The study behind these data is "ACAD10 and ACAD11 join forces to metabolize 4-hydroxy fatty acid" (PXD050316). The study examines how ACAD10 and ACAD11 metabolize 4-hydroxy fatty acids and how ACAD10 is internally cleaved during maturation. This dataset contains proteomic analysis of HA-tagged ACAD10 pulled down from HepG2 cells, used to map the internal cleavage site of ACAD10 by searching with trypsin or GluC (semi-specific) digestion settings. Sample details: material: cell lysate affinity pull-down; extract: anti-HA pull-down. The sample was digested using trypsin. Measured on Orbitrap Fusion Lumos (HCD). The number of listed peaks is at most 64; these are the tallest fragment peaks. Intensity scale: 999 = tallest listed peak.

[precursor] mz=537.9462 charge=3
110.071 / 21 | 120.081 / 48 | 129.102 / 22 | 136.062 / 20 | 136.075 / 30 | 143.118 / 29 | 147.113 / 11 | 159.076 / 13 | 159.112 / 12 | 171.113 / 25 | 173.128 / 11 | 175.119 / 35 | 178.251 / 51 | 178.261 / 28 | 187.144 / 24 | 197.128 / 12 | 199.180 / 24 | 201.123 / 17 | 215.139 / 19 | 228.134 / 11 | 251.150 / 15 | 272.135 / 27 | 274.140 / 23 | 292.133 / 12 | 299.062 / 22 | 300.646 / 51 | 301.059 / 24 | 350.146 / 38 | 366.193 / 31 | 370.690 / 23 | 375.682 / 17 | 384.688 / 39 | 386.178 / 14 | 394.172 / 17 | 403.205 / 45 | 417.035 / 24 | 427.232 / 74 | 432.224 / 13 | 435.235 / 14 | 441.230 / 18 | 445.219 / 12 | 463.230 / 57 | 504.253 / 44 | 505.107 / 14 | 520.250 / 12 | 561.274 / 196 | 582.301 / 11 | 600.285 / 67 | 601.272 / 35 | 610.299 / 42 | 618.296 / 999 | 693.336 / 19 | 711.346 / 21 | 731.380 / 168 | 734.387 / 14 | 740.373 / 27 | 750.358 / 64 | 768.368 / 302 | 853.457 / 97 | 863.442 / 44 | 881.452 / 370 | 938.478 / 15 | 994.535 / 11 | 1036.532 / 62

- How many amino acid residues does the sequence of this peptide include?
  15 residues long.

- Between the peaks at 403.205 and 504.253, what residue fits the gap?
  Gap: 101.048 | Match: threonine (T) | Residue mass: 101.048

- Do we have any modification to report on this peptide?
  No, none to report.

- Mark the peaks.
  y1: 175.119
y3: 403.205
y4: 504.253
y5: 561.274
y6: 618.296
y7: 731.380
y7^2: 366.193
b3: 350.146
b4: 463.230
b5: 610.299
b6: 711.346
b7: 768.368
b7^2: 384.688
b8: 881.452
b8^2: 441.230
b9: 994.535
y2-NH3: 272.135
y3-NH3: 386.178
y6-H2O: 600.285
y6-NH3: 601.272
y6-H2O^2: 300.646
b4-H2O: 445.219
b6-H2O: 693.336
b7-H2O: 750.358
b7-H2O^2: 375.682
b8-H2O: 863.442
b8-H2O^2: 432.224
a4: 435.235
a5: 582.301
a7: 740.373
a8: 853.457
internal GL-CO: 143.118
internal TG: 159.076
internal GL: 171.113
internal IGG: 228.134
internal HL: 251.150
immonium H: 110.071
immonium F: 120.081

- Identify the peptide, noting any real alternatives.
  PDHLFTGLIGGTNNR [99%]

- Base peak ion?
  Ion y6 is the peak at m/z 618.296: the last 6 residues (GGTNNR), charge 1+.